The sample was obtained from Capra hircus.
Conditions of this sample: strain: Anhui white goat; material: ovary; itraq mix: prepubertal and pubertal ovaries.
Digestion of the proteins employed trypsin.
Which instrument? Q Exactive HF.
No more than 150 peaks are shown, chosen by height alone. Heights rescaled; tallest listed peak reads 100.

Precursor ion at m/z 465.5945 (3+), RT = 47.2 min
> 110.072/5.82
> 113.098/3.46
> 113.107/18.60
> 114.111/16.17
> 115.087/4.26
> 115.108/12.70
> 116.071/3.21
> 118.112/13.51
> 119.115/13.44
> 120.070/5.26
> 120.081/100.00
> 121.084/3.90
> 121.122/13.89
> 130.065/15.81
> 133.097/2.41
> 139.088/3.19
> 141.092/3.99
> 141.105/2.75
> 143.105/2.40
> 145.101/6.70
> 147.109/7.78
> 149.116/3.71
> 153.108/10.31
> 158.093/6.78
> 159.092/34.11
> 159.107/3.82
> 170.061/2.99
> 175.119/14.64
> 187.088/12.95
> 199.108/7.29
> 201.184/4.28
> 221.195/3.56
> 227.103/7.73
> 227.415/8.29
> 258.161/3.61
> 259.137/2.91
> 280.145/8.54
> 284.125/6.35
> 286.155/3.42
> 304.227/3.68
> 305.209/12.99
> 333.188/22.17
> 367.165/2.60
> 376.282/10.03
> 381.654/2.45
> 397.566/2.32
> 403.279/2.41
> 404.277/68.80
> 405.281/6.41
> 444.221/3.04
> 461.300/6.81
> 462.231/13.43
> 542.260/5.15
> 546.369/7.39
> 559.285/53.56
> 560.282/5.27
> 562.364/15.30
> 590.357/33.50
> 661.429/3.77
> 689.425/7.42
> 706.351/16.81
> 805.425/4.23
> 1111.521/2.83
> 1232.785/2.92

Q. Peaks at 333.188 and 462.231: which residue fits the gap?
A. For a gap of 129.043, the match is glutamate (E), with residue mass 129.043.

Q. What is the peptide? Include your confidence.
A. [iTRAQ8plex]-VWVFPEGTR
Conf.: very strong

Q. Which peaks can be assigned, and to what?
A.
- 175.119: y1
- 333.188: y3
- 462.231: y4
- 559.285: y5
- 280.145: y5²⁺
- 706.351: y6
- 805.425: y7
- 404.277: b1
- 590.357: b2
- 689.425: b3
- 158.093: y1-NH3
- 259.137: y2-NH3
- 444.221: y4-H2O
- 542.260: y5-NH3
- 376.282: a1
- 562.364: a2
- 661.429: a3
- 199.108: internal PE-CO
- 227.103: internal PE
- 258.161: internal WV-CO
- 284.125: internal PEG
- 286.155: internal WV
- 159.092: W immonium
- 113.107: reporter
- 114.111: reporter
- 115.108: reporter
- 118.112: reporter
- 119.115: reporter
- 121.122: reporter
- 405.281: b1 13C